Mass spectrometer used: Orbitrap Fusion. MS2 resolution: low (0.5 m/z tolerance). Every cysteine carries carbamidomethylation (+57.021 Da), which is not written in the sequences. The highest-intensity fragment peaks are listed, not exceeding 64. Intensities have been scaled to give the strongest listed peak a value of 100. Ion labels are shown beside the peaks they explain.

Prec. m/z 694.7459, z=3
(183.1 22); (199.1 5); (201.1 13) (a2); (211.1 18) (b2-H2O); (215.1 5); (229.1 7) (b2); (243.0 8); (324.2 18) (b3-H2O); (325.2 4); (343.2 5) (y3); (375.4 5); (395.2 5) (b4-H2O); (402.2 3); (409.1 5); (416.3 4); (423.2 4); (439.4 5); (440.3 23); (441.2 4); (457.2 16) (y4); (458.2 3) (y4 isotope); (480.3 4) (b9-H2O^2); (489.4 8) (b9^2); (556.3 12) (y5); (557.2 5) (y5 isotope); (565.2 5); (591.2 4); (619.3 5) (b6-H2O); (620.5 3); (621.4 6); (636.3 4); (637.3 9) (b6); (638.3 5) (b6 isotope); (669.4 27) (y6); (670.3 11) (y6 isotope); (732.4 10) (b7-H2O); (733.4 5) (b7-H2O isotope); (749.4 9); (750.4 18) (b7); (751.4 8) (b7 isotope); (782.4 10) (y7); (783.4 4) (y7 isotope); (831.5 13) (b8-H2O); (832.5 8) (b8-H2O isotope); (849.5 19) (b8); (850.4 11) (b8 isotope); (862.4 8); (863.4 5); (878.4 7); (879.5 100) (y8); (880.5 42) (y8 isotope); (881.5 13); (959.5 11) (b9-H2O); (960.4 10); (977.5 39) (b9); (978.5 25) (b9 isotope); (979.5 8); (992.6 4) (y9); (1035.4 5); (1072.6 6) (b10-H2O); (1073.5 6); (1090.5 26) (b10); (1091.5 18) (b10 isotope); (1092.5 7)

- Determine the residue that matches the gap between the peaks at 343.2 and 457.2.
  The spacing comes out at 114.0. That corresponds to asparagine (N), residue mass 114.0.

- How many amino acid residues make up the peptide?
  The peptide has 19 residues.

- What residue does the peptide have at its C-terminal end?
  It is lysine (K).

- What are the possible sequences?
  EVLASHLVQLIPILVNGMK(+8.01) (confidence 99%)